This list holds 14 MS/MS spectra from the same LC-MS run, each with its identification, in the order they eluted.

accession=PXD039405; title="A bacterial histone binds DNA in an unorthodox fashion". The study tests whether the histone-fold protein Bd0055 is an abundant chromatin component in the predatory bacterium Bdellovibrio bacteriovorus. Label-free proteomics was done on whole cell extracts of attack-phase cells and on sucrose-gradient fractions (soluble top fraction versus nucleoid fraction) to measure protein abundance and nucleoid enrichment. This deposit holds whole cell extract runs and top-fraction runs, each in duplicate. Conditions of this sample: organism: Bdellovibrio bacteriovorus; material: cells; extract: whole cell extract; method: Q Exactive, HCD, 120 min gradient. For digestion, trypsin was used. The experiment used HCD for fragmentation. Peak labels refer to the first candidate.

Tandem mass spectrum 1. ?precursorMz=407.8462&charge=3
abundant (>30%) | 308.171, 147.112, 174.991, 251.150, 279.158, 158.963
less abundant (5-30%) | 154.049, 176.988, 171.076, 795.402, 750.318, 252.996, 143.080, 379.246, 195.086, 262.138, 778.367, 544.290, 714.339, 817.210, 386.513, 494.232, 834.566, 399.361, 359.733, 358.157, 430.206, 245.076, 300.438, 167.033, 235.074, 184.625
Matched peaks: 147.112 [y1] | 544.290 [y4] | 308.171 [y5++] | 430.206 [y7++] | 494.232 [y9++] | 235.074 [b2] | 795.402 [y7-CH4SO] | 171.076 [b2-CH4SO] | 386.513 [precursor-CH4SO+++]
What it could be:
1. SM(+15.99)GADEAHM(+15.99)IK: 99%

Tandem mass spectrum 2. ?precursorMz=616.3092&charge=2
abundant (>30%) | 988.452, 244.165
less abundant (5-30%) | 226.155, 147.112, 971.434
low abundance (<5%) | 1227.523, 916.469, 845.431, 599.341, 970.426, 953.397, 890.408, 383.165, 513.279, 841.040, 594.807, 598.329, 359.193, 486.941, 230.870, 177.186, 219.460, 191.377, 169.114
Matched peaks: 147.112 [y1] | 244.165 [y2] | 359.193 [y3] | 513.279 [b4] | 988.452 [b9] | 226.155 [y2-H2O] | 383.165 [b3-NH3] | 971.434 [b9-NH3]
What it could be:
1. NREIMGATDPK: 90%

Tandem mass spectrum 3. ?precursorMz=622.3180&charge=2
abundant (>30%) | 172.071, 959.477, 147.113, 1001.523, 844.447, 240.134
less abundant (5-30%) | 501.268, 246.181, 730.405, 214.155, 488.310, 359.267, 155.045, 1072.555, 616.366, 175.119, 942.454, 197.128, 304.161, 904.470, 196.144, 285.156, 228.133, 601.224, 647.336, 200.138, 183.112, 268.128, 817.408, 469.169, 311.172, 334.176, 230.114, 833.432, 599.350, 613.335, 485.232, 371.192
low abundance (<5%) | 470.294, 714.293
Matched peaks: 147.113 [y1] | 246.181 [y2] | 359.267 [y3] | 488.310 [y4] | 616.366 [y5] | 730.405 [y6] | 844.447 [y7] | 959.477 [y8] | 1072.555 [y9] | 172.071 [b2] | 285.156 [b3] | 470.294 [y4-H2O] | 942.454 [y8-NH3] | 155.045 [b2-NH3] | 268.128 [b3-NH3] | 200.138 [int. NL-CO] | 228.133 [int. NL] | 371.192 [int. QEL] | 485.232 [int. NQEL]
What it could be:
1. GNLDNNQELVK: 99%

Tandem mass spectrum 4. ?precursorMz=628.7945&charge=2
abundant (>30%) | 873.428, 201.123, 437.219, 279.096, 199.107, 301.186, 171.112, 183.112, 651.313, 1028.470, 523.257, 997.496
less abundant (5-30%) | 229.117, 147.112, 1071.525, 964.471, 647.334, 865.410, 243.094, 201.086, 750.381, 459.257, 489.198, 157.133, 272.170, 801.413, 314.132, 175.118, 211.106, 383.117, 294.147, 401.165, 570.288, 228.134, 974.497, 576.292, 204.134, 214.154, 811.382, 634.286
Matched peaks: 147.112 [y1] | 294.147 [y2] | 523.257 [y5] | 651.313 [y6] | 750.381 [y7] | 865.410 [y8] | 1028.470 [y9] | 229.117 [b2] | 301.186 [y3-CH4SO] | 459.257 [y5-CH4SO] | 634.286 [y6-NH3] | 801.413 [y8-CH4SO] | 964.471 [y9-CH4SO] | 211.106 [b2-H2O] | 489.198 [b4-H2O] | 201.123 [a2]
What it could be:
1. EVYDVQSAAM(+15.99)K: 99%

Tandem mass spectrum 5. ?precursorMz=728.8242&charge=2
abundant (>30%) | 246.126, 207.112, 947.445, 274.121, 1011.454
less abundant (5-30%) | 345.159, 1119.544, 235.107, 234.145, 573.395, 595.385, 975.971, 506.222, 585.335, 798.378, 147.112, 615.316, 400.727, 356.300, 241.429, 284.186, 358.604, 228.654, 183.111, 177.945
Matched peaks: 147.112 [y1] | 234.145 [y2] | 1011.454 [y9] | 506.222 [y9++] | 274.121 [b2] | 345.159 [b3] | 947.445 [y9-CH4SO] | 246.126 [a2]
What it could be:
1. C(+57.02)IATPDM(+15.99)M(+15.99)ATVSK: 90%

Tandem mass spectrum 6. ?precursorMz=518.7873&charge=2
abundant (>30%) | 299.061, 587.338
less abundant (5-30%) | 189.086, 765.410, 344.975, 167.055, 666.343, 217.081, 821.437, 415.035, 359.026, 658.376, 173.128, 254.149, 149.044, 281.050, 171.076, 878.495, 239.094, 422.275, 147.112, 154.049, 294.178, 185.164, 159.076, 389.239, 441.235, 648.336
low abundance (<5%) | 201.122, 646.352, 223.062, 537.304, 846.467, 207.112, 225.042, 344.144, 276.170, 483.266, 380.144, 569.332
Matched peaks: 147.112 [y1] | 422.275 [y3] | 537.304 [y4] | 666.343 [y5] | 765.410 [y6] | 878.495 [y7] | 483.266 [y8++] | 159.076 [b2] | 648.336 [y5-H2O] | 254.149 [b3-H2O]
What it could be:
1. ASLVEDFKK: 98%

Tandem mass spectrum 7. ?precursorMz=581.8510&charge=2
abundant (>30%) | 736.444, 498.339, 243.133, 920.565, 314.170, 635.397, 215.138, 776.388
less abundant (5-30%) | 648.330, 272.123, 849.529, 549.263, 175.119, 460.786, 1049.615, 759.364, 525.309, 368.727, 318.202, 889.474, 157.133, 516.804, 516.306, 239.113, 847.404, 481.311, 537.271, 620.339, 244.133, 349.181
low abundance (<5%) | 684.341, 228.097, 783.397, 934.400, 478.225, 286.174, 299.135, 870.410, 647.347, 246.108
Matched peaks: 175.119 [y1] | 498.339 [y4] | 635.397 [y5] | 318.202 [y5++] | 736.444 [y6] | 368.727 [y6++] | 849.529 [y7] | 920.565 [y8] | 460.786 [y8++] | 1049.615 [y9] | 525.309 [y9++] | 243.133 [b2] | 314.170 [b3] | 481.311 [y4-NH3] | 516.306 [y9-H2O++] | 647.347 [b6-H2O] | 215.138 [a2] | 286.174 [a3] | 239.113 [int. TH] | 516.804 [y9-H2O++ M+1]
What it could be:
1. LEAITHPLIR: 99%
Probably mixed in: GDVIQVAESSR [z=2] - 272.123 [b3] | 349.181 [y3] | 478.225 [y4] | 549.263 [y5] | 648.330 [y6] | 776.388 [y7] | 889.474 [y8]

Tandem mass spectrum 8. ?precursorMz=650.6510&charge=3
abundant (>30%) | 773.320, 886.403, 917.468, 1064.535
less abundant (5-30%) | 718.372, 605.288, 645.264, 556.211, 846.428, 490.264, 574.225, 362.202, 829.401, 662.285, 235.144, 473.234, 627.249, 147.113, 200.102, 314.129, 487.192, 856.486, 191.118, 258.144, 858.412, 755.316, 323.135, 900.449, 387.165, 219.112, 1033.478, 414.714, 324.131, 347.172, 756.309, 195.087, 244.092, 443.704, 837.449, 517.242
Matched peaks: 147.113 [y1] | 362.202 [y3] | 490.264 [y4] | 605.288 [y5] | 718.372 [y6] | 846.428 [y7] | 917.468 [y8] | 1064.535 [y9] | 195.087 [b2] | 324.131 [b3] | 487.192 [b4] | 574.225 [b5] | 645.264 [b6] | 323.135 [b6++] | 773.320 [b7] | 387.165 [b7++] | 886.403 [b8] | 443.704 [b8++] | 1033.478 [b9] | 517.242 [b9++] | 258.144 [y2-NH3] | 473.234 [y4-NH3] | 829.401 [y7-NH3] | 414.714 [y7-H2O++] | 900.449 [y8-NH3] | 556.211 [b5-H2O] | 627.249 [b6-H2O] | 314.129 [b6-H2O++] | 755.316 [b7-H2O] | 858.412 [a8] | 191.118 [int. FA-CO] | 200.102 [int. AQ] | 219.112 [int. FA] | 244.092 [int. DQ] | 347.172 [int. FAQ]
What it could be:
1. HGEYSAQIFAQLDQSQK: 99%

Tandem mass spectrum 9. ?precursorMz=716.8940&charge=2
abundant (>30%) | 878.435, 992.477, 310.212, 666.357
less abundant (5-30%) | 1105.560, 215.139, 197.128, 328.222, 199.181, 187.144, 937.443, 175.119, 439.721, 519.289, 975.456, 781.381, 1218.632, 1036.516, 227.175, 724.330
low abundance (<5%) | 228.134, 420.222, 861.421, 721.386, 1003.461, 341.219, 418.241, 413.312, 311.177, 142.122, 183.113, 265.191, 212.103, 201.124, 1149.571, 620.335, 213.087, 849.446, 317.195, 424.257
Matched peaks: 175.119 [y1] | 317.195 [y3] | 418.241 [y4] | 519.289 [y5] | 666.357 [y6] | 781.381 [y7] | 878.435 [y8] | 439.721 [y8++] | 992.477 [y9] | 1105.560 [y10] | 215.139 [b2] | 328.222 [b3] | 975.456 [y9-NH3] | 197.128 [b2-H2O] | 310.212 [b3-H2O] | 187.144 [a2] | 199.181 [int. LI-CO] | 212.103 [int. NP] | 213.087 [int. PD] | 227.175 [int. LI] | 228.134 [int. IN] | 341.219 [int. LIN]
What it could be:
1. LTLINPDFTTAAR: 99%

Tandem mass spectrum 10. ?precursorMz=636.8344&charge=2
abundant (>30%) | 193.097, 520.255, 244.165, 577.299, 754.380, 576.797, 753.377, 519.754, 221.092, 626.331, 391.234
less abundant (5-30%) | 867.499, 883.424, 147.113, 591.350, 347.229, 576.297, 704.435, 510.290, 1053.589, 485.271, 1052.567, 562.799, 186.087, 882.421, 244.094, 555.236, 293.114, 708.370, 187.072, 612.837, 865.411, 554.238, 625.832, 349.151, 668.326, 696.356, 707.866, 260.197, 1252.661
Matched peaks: 147.113 [y1] | 244.165 [y2] | 391.234 [y3] | 591.350 [y5] | 704.435 [y6] | 867.499 [y7] | 221.092 [b2] | 865.411 [b8-NH3] | 193.097 [a2] | 349.151 [int. YGQ]
What it could be:
1. GYGQYLSLFPK: 99%

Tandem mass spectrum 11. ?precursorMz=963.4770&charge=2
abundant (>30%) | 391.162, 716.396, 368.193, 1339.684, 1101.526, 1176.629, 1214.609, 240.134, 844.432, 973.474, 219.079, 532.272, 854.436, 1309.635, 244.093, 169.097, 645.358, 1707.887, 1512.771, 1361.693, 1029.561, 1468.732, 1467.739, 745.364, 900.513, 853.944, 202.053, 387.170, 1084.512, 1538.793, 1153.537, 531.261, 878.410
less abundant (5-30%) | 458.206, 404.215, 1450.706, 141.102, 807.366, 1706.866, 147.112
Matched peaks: 147.112 [y1] | 1153.537 [y10] | 1309.635 [y12] | 244.093 [b2] | 391.162 [b3]
What it could be:
1. NEFIIGVAYDSDIDQVK: 90%

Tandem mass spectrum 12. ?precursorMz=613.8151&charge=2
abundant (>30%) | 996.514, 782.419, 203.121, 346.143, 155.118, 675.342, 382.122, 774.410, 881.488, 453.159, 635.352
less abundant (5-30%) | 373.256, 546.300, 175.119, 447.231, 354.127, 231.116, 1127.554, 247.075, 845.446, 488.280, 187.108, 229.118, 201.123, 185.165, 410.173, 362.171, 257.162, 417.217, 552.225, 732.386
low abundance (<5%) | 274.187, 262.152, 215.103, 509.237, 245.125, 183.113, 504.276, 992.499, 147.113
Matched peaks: 175.119 [y1] | 274.187 [y2] | 373.256 [y3] | 488.280 [y4] | 635.352 [y5] | 782.419 [y6] | 881.488 [y7] | 996.514 [y8] | 1127.554 [y9] | 231.116 [b2] | 346.143 [b3] | 257.162 [y2-NH3] | 203.121 [a2] | 187.108 [int. DV-CO] | 215.103 [int. DV] | 247.075 [int. MD] | 362.171 [int. DVF] | 410.173 [int. FFD] | 509.237 [int. DVFF]
What it could be:
1. VMDVFFDVVR: 99%

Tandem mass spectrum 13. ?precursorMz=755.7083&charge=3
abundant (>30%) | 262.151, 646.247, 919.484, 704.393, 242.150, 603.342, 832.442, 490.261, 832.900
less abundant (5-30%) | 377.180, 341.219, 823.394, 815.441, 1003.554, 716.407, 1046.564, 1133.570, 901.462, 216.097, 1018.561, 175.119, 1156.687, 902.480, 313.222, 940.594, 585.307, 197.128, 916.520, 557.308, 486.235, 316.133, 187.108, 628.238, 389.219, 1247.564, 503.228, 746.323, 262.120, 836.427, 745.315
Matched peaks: 175.119 [y1] | 262.151 [y2] | 377.180 [y3] | 490.261 [y4] | 603.342 [y5] | 704.393 [y6] | 832.442 [y7] | 919.484 [y8] | 1018.561 [y9] | 1133.570 [y10] | 242.150 [b3] | 341.219 [b4] | 1247.564 [b13] | 901.462 [y8-H2O] | 823.394 [y16-H2O++] | 585.307 [b6-NH3] | 313.222 [a4] | 187.108 [int. VS] | 216.097 [int. SQ] | 262.120 [int. FN]
What it could be:
1. GALVFNPDGGGFDVSQTLLDSR: 99%

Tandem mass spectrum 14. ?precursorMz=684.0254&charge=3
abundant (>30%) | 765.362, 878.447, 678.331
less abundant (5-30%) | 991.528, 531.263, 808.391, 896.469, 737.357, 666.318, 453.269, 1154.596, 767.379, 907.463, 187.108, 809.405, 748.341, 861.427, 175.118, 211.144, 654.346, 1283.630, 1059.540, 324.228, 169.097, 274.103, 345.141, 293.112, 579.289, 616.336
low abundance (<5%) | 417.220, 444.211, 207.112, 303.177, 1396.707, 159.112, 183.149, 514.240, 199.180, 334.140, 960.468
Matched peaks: 175.118 [y1] | 417.220 [y3] | 531.263 [y4] | 678.331 [y5] | 765.362 [y6] | 878.447 [y7] | 991.528 [y8] | 1154.596 [y9] | 1283.630 [y10] | 1396.707 [y11] | 187.108 [b2] | 444.211 [b5] | 654.346 [b7] | 896.469 [b9] | 1059.540 [b10] | 514.240 [y4-NH3] | 748.341 [y6-NH3] | 861.427 [y7-NH3] | 169.097 [b2-H2O] | 159.112 [a2] | 183.149 [int. PL-CO] | 211.144 [int. PL] | 274.103 [int. SAD] | 293.112 [int. EY] | 324.228 [int. PLL] | 345.141 [int. SADA] | 453.269 [int. PLLE] | 616.336 [int. PLLEY]
What it could be:
1. VSADAPLLEYLISFNQNR: 99%